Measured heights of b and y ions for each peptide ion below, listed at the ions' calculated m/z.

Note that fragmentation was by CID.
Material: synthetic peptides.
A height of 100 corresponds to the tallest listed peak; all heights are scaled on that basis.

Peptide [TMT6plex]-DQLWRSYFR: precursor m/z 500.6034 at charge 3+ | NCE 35
175.12 7.00 y1
322.19 3.00 y2
345.20 41.99 b1
364.70 2.00 y5^2
457.74 4.00 y6^2
464.76 11.00 b5^2
473.26 18.01 b2
485.25 36.01 y3
508.28 4.00 b6^2
514.28 2.00 y7^2
572.28 22.00 y4
578.31 100.00 y8^2
586.34 24.00 b3
589.81 26.00 b7^2
663.35 37.01 b8^2
772.42 4.00 b4

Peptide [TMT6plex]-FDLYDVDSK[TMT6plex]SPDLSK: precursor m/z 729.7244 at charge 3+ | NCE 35
231.63 1.00 y4^2
234.14 5.00 y2
347.23 14.00 y3
377.24 7.00 b1
462.26 2.00 y4
492.27 18.99 b2
502.30 3.00 y7^2
545.82 49.00 y8^2
559.31 13.00 y5
603.33 9.00 y9^2
605.35 11.00 b3
646.34 9.00 y6
652.87 28.00 y10^2
710.38 6.00 y11^2
768.41 7.00 b4
771.42 34.01 b9^2
791.91 2.00 y12^2
814.93 14.00 b10^2
848.45 15.00 y13^2
863.46 2.00 b11^2
883.44 45.00 b5
905.97 4.00 y14^2
920.97 100.00 b12^2
977.51 29.00 b13^2
982.51 6.00 b6
1003.60 3.00 y7
1021.03 18.99 b14^2
1090.63 2.00 y8
1097.54 23.00 b7
1184.57 3.00 b8
1205.66 2.00 y9
1304.73 5.00 y10

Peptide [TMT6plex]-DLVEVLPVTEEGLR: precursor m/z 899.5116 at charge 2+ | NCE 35
345.20 50.98 b1
458.28 38.99 b2
474.27 15.00 y4
556.82 5.00 y10^2
557.35 42.99 b3
603.31 2.00 y5
686.39 100.00 b4
704.36 6.00 y6
785.46 85.99 b5
803.43 3.00 y7
898.54 4.00 b6
900.48 11.00 y8
995.60 5.00 b7
1013.56 50.00 y9
1094.67 9.00 b8
1112.63 40.99 y10
1195.71 2.00 b9
1241.67 52.00 y11
1324.76 5.00 b10
1340.74 26.00 y12
1453.80 25.00 b11
1510.82 2.00 b12
1623.90 4.00 b13

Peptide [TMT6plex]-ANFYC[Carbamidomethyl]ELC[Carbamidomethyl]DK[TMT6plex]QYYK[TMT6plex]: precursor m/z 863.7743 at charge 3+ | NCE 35
301.21 3.00 b1
376.28 11.00 y1
415.25 4.00 b2
415.73 1.00 y4^2
539.34 10.00 y2
562.32 6.00 b3
594.36 100.00 y5^2
651.88 4.00 y6^2
702.40 13.00 y3
725.38 8.00 b4
731.89 4.00 y7^2
788.43 21.00 y8^2
830.46 12.00 y4
852.96 3.00 y9^2
880.43 7.00 b10^2
885.41 4.00 b5
932.97 7.00 y10^2
944.46 10.00 b11^2
1014.46 26.00 b6
1025.99 15.00 b12^2
1088.04 10.00 y12^2
1107.52 7.00 b13^2
1127.54 5.00 b7
1145.06 20.00 y13^2
1187.72 4.00 y5
1287.57 3.00 b8
1302.75 2.00 y6
1402.60 37.01 b9
1462.78 2.00 y7

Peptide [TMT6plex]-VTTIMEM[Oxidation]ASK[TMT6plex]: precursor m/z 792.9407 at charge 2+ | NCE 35
329.24 68.75 b1
376.28 41.67 y1
430.29 31.25 b2
463.31 52.10 y2
471.24 6.25 y6^2
531.33 66.65 b3
534.34 52.10 y3
578.30 2.08 y8^2
628.83 2.08 y9^2
644.42 100.00 b4
681.38 45.83 y4
775.46 81.25 b5
810.42 33.33 y5
904.50 75.00 b6
941.46 85.40 y6
1051.54 18.75 b7
1054.55 33.33 y7
1122.57 22.91 b8
1155.60 35.42 y8
1209.61 20.84 b9
1256.64 83.35 y9

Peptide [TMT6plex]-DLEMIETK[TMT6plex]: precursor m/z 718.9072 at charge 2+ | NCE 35
345.20 68.02 b1
376.28 9.00 y1
458.28 6.00 b2
477.32 17.00 y2
587.32 14.00 b3
606.37 13.00 y3
831.45 7.00 b5
850.49 11.00 y5
960.49 12.00 b6
979.53 9.00 y6
1061.54 4.00 b7
1092.62 100.00 y7

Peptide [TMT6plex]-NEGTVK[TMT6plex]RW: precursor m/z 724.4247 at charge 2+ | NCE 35
344.21 9.00 b1
361.20 2.00 y2
459.79 1.00 y5^2
473.26 18.01 b2
488.30 21.00 y6^2
530.28 3.00 b3
544.33 9.00 b6^2
552.82 5.00 y7^2
622.38 41.99 b7^2
631.32 100.00 b4
718.46 2.00 y3
730.39 2.00 b5
817.52 3.00 y4
918.57 2.00 y5
975.59 22.00 y6
1087.65 6.00 b6
1104.64 8.00 y7